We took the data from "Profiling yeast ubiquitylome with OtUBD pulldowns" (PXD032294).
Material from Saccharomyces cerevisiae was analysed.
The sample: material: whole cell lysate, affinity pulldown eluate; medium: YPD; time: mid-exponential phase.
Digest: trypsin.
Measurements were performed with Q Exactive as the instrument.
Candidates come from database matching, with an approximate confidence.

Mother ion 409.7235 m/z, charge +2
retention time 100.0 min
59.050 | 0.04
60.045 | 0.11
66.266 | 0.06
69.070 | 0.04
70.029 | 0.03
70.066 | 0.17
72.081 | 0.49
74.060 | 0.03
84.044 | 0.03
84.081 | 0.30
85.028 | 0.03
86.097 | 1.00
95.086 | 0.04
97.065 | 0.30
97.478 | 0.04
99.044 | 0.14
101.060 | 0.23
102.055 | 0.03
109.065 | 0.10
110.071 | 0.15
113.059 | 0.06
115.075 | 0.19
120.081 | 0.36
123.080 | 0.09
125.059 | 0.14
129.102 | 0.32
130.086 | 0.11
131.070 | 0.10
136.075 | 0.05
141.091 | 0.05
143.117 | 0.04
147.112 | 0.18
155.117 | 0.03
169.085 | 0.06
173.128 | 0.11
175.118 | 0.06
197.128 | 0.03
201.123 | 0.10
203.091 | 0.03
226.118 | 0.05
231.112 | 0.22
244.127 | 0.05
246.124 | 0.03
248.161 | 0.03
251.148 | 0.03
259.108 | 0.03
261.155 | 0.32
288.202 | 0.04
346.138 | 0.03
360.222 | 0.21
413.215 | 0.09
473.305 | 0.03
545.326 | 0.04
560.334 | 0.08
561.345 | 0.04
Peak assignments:
147.112	y1
261.155	y2
360.222	y3
473.305	y4
560.334	y5
259.108	b2
346.138	b3
129.102	y1-H2O
130.086	y1-NH3
244.127	y2-NH3
84.044	a1
231.112	a2
173.128	int(SL-CO)
201.123	int(SL)
60.045	imm S
72.081	imm V
84.081	imm K-NH3
86.097	imm L/I
120.081	imm F
Peptide matches:
1) [Gln->pyro-Glu]-QFSLVNK, probability 0.99
Calculated monoisotopic mass: 817.4334 Da
Precursor error: -1.2 ppm
Intensity explained: 60%
Backbone bonds with an ion: 5 of 6
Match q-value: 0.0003
Protein match: Bud site selection protein 4 (BUD4, P47136)
Taxon: Saccharomyces cerevisiae
Observed mass: 817.432 Da
Order not fixed by the main ion series: Q1-F2